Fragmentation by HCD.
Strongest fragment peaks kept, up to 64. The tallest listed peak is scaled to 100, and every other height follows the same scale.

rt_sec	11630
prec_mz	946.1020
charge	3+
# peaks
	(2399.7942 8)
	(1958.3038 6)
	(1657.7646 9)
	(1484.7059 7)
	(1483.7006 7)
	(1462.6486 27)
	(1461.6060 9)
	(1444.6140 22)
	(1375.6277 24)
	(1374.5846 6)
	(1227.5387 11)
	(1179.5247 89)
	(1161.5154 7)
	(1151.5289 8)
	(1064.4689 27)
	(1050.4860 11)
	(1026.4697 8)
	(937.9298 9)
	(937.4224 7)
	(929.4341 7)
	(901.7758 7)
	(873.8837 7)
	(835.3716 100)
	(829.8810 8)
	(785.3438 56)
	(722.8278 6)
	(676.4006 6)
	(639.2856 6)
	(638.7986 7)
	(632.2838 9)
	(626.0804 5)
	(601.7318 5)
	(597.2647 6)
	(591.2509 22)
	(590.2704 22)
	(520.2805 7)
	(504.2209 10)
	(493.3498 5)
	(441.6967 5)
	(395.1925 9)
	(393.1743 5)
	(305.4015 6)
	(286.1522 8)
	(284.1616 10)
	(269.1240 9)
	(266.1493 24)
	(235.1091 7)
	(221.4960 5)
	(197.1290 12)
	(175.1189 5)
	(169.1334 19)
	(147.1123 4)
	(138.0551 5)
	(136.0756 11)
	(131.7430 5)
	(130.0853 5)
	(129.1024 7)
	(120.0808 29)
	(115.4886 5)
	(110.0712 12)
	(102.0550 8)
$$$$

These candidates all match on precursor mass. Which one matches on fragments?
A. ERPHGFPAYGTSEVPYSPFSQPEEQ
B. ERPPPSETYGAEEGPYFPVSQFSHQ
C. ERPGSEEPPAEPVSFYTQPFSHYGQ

Candidate C.

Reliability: 99%
Fragment matches: 504.2209: y4, 591.2509: y5, 835.3716: y7, 1064.4689: y9, 1227.5387: y10, 1374.5846: y11, 1657.7646: y14, 929.4341: y16++, 1026.4697: y18++, 286.1522: b2, 785.3438: b7, 393.1743: b7++, 441.6967: b8++, 1050.4860: b10, 1179.5247: b11, 590.2704: b11++, 638.7986: b12++, 1375.6277: b13, 937.4224: b17++, 1444.6140: y12-NH3, 269.1240: b2-NH3, 639.2856: b6-NH3, 1161.5154: b11-H2O, 722.8278: b14-H2O++, 102.0550: a1, 1151.5289: a11, 169.1334: int. PV-CO, 197.1290: int. PV, 235.1091: int. SF, 266.1493: int. PPA, 284.1616: int. PVS, 395.1925: int. EPPA, 632.2838: int. PFSHY, 110.0712: imm(H), 120.0808: imm(F), 136.0756: imm(Y), 937.9298: b17++ iso1